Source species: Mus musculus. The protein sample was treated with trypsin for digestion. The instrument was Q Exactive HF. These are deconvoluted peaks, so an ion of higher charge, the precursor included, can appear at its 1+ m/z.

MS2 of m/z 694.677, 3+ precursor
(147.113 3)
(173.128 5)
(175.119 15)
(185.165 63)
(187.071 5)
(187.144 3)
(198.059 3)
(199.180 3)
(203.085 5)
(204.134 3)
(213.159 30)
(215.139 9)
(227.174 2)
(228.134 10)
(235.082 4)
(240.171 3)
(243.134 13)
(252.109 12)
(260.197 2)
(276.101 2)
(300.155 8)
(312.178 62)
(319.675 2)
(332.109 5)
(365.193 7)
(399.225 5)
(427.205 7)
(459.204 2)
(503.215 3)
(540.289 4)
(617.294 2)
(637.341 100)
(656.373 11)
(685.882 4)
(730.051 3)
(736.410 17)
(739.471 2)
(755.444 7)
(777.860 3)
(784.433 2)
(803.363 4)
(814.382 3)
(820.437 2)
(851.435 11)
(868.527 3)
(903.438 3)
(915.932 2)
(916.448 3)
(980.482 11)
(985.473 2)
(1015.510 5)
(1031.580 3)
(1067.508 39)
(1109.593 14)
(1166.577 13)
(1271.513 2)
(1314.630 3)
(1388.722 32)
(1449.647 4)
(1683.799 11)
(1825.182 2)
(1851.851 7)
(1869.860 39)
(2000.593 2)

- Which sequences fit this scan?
  IVGELEQM[+15.9949]VSEDVPLDHR
Confidence: 99%

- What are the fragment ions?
  175.12 y1
312.18 y2
427.21 y3
540.29 y4
637.34 y5
736.41 y6
851.44 y7
980.48 y8
1067.51 y9
1166.58 y10
1683.80 y14
1869.86 y16
213.16 b2
399.23 b4
916.45 b8
1015.51 b9
1851.85 y16-18
185.17 a2
187.07 int. GE
215.14 int. EL-28
243.13 int. EL
276.10 int. QM[+15.9949]
300.16 int. GEL
332.11 int. SED